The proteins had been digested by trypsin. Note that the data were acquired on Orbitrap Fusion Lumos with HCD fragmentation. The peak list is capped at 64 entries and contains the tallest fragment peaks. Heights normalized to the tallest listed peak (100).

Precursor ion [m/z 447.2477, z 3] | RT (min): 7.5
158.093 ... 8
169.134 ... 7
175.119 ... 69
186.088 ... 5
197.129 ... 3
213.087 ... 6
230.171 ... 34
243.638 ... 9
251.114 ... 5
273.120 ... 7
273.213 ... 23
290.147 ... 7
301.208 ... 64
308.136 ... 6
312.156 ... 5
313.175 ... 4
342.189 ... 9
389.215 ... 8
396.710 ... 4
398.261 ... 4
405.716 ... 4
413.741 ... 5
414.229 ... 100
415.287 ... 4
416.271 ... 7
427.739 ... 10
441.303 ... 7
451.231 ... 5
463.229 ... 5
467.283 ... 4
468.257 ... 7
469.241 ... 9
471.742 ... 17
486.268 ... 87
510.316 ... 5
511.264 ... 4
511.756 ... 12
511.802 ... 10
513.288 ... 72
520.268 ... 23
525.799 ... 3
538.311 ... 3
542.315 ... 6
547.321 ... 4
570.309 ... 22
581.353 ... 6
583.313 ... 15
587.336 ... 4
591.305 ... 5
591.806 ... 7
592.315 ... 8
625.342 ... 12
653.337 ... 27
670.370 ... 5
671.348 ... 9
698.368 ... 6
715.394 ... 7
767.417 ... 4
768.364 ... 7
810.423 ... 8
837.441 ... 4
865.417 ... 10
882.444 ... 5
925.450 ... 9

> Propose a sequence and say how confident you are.
[TMT6plex]-APN[Deamidated]GQRPVDR
Estimated confidence: 99%
Could also be: none found

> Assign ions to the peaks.
  414.229 y7++
  486.268 y4+
  513.288 b3+
  175.119 y1+
  301.208 b1+
  230.171 intact tag
  273.213 a1+
  520.268 y9++
  570.309 b4+
  471.742 y8++
  583.313 b9++
  625.342 y5-NH3+
  511.756 y9-NH3++
  427.739 b6++
  243.638 y4++
  925.450 y8-NH3+
  469.241 y4-NH3+
  342.189 GQR internal
  389.215 y3+
  810.423 y7-NH3+
  158.093 y1-NH3+
  273.120 y2-NH3+
  169.134 PV-CO internal
  290.147 y2+
  468.257 y4-H2O+
  542.315 a4+
  213.087 PN[Deamidated] internal
  698.368 b5+
  186.088 GQ internal
  312.156 PVD internal
  463.229 y8-NH3++
  670.370 p++
  398.261 b2+
  313.175 y5-NH3++
  511.264 y9-H2O++
  837.441 b6-NH3+
  405.716 y7-NH3++
  197.129 PV internal
  525.799 b8++

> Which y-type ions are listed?
y1, y2, y3, y4, y7, y8 and y9.